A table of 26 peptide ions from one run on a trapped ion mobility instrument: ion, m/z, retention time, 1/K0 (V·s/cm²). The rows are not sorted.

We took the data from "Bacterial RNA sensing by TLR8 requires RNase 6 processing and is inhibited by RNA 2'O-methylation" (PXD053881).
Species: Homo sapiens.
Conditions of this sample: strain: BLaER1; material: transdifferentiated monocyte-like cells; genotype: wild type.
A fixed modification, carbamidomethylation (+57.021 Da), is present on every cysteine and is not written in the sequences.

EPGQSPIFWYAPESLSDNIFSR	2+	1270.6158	90.5	1.278
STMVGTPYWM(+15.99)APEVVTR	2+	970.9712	70.7	1.133
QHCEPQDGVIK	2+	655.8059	9.0	0.939
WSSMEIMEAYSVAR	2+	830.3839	76.6	1.047
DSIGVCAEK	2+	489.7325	14.2	0.806
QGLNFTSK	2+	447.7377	21.7	0.790
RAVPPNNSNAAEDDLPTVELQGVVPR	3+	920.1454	68.9	0.978
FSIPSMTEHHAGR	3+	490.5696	32.2	0.781
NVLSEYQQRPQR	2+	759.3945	21.8	1.018
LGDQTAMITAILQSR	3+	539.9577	82.7	0.836
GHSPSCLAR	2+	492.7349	5.6	0.825
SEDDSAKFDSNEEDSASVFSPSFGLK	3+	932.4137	71.5	0.939
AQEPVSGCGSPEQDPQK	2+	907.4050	12.5	1.072
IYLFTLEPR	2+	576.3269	71.8	0.895
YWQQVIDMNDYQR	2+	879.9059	67.3	1.083
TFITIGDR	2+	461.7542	42.8	0.823
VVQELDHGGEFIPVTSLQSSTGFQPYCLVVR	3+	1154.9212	85.6	1.087
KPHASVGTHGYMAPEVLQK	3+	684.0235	24.7	0.966
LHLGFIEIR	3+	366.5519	70.7	0.721
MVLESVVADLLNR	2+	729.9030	90.9	0.997
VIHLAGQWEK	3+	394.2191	31.8	0.734
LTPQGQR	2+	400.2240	2.9	0.739
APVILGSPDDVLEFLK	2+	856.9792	90.4	1.112
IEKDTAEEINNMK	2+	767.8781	20.0	1.016
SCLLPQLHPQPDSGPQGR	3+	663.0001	46.7	0.862
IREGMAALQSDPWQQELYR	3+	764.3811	68.0	0.896